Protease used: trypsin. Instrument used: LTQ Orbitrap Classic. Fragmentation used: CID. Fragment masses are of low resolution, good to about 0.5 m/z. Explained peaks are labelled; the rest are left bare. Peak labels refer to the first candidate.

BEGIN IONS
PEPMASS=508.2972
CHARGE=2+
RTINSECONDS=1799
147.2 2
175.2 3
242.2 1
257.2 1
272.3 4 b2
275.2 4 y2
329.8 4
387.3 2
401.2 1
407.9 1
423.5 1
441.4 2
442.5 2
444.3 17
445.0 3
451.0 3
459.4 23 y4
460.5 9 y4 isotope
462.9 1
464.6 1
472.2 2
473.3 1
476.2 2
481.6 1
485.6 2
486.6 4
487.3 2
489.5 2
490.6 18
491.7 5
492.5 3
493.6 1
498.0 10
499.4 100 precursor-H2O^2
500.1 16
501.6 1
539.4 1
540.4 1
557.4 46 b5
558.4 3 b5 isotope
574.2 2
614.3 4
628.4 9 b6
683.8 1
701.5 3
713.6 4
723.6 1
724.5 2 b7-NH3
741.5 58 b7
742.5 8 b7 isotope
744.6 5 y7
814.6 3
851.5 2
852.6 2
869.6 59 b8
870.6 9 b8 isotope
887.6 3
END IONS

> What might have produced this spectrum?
{"RDGIDALKK": "98%"}

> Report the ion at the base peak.
The ion precursor-H2O^2 accounts for m/z 499.4: the whole peptide after loss of water.

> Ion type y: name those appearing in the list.
y2, y4 and y7.

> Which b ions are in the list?
b2, b5, b6, b7 and b8.

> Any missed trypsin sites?
2 skipped, after R1 and K8.